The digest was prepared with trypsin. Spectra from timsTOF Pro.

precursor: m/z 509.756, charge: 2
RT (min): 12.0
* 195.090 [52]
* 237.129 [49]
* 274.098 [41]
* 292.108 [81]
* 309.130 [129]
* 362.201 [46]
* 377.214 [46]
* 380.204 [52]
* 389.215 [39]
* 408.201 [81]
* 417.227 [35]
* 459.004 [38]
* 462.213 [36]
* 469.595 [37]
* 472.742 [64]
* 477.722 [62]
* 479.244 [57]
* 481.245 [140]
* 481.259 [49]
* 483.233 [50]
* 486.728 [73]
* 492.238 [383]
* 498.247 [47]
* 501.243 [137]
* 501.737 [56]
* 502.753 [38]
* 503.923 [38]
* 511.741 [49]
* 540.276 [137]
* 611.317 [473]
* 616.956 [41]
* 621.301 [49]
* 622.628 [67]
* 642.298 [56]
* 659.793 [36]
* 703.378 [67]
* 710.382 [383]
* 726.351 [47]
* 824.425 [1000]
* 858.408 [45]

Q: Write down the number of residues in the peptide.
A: Peptide length = 9 residues.

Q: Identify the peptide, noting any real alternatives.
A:
  GHNVAYTTR (firm, 99%)

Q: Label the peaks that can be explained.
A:
y7	824.43
y5	611.32
y6	710.38
y8 2+	481.25
p-NH3 2+	501.24
y4	540.28
b3	309.13
b3-NH3	292.11
b4	408.20
b6	642.30
b2	195.09
a4	380.20
y3	377.21
b5-NH3	462.21

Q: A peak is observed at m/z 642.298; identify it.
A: The annotation at m/z 642.298 is b6, which stands for the first 6 residues (GHNVAY), charge 1+.